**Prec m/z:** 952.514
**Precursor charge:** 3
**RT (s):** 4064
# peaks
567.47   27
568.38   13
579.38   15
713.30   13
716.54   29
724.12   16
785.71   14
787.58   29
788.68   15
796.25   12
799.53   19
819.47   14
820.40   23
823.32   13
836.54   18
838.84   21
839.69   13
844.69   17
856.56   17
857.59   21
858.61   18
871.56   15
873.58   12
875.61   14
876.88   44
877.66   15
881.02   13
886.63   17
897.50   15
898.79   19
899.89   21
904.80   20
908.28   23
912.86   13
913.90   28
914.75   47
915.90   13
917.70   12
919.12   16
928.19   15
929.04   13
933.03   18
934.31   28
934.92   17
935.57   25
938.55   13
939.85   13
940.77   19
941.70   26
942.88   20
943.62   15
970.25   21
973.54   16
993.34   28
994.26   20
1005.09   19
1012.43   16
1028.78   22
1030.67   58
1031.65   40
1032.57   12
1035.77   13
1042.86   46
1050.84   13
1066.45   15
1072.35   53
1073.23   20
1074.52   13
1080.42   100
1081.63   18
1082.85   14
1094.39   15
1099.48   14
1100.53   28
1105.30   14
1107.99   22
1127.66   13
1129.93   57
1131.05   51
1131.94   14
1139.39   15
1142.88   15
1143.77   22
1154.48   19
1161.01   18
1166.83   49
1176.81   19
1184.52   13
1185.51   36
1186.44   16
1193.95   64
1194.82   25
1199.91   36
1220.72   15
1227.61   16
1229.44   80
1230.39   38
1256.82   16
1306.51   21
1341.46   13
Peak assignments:
y4	579.38
y5 +H	716.54
y6 +A	787.58
y7 +V	886.63
y8 +S	973.54
y9 +G	1030.67
y10 +L	1143.77
y11 +L	1256.82
y18(2+)	993.34
y19(2+) +A	1028.78
y20(2+) +S	1072.35
y21(2+) +D	1129.93
y22(2+) +Q	1193.95
y23(2+) +A	1229.44
y25(3+) +GL	876.88
b9	871.56
b18(2+)	913.90
b23(2+)	1139.39
b26(2+) +QIY	1341.46
y6 M+1	788.68
y9 M+1	1031.65
Possible identities: {"DLGLAQDSATSTKTPILLGSVAHQIYR": "firm"}
Molecular formula: C125H207N35O41 | Monoisotopic mass: 2854.5189 Da | Matched intensity: 30% | Backbone bonds with an ion: 16 of 26 | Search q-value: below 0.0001 | Order taken from the database: D1-L2, G3-L4, T10-I16, Q24-Y26

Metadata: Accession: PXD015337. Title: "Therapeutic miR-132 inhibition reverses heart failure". Organism: Rattus norvegicus. Recorded for this sample: material: neonatal rat cardiomyocytes, membrane protein fraction. Digestion: trypsin. Tandem mass spectra were obtained on Orbitrap Fusion Lumos. Fragments were measured at unit resolution, so match them within 0.5 m/z.